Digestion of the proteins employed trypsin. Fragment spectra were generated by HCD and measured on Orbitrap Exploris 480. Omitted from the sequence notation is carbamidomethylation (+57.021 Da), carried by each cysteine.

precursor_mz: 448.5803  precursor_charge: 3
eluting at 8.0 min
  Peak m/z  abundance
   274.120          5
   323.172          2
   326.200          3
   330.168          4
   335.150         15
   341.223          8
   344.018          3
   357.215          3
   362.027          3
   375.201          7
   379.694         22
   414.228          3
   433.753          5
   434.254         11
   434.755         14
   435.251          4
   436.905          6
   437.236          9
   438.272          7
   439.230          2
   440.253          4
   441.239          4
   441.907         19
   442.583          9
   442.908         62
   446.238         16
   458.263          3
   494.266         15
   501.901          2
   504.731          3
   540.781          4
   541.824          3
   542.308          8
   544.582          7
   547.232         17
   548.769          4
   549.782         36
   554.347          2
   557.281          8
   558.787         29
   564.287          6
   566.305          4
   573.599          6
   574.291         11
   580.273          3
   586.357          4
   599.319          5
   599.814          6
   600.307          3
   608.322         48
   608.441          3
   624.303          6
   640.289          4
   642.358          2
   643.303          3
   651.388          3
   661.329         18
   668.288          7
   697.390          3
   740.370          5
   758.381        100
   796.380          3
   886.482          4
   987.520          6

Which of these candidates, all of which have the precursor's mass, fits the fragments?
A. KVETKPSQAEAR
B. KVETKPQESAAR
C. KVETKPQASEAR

Pick A, KVETKPSQAEAR. Matched b and y ions: 14 for A, 11 for B and 12 for C.

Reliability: confident
What each peak is: 330.17 internal VET; 357.22 b3; 375.20 y3; 379.69 y7++; 440.25 b4-H2O; 441.24 b4-NH3; 442.58 precursor-H2O+++; 442.91 precursor-NH3+++; 446.24 y4; 458.26 b4; 494.27 y9++; 549.78 y10-H2O++; 558.79 y10++; 574.29 y5; 586.36 b5; 599.32 y11-H2O++; 599.81 y11-NH3++; 608.32 y11++; 661.33 y6; 740.37 y7-H2O; 758.38 y7; 886.48 y8; 987.52 y9